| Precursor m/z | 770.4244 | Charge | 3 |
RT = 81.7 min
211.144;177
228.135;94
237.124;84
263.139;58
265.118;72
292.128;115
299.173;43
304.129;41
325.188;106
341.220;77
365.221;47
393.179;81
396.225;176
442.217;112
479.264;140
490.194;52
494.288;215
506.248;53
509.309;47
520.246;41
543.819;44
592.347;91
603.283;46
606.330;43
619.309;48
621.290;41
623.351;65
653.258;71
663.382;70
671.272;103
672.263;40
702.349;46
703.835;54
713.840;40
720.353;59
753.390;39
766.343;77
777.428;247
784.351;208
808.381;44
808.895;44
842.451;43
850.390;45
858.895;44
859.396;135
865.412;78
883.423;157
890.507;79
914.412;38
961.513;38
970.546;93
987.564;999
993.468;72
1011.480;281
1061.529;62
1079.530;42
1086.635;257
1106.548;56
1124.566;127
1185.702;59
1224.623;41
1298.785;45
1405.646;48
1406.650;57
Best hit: YTGAYDIVQLVVPLNALNFAK
Confidence in the match: 99%
Modified residues: none
Elemental formula: C109H169N25O30
Theoretical neutral mass: 2308.2467 Da
Bonds covered: 15 of 20
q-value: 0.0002
Observed mass: 2308.251 Da
Order not fixed by the main ion series: Y1-T2, G3-A4, Y5-D6, F19-K21
Peaks accounted for: 365.221 y3; 479.264 y4; 592.347 y5; 663.382 y6; 777.428 y7; 890.507 y8; 987.564 y9; 494.288 y9++; 1086.635 y10; 543.819 y10++; 1185.702 y11; 1298.785 y12; 265.118 b2; 393.179 b4; 671.272 b6; 784.351 b7; 883.423 b8; 1011.480 b9; 1124.566 b10; 970.546 y9-NH3; 304.129 b3-H2O; 653.258 b6-H2O; 766.343 b7-H2O; 865.412 b8-H2O; 993.468 b9-H2O; 1106.548 b10-H2O; 237.124 a2; 211.144 internal-PL; 228.135 internal-VQ; 292.128 internal-GAY; 299.173 internal-LNA; 325.188 internal-PLN; 341.220 internal-IVQ; 396.225 internal-PLNA; 509.309 internal-PLNAL; 623.351 internal-PLNALN

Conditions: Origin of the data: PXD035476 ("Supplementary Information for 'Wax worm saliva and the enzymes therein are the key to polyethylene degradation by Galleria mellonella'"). The material is from Galleria mellonella. Experimental condition: material: saliva; time: larva; medium: beeswax. The proteins underwent trypsin digestion. What were the spectra measured on? Q Exactive HF.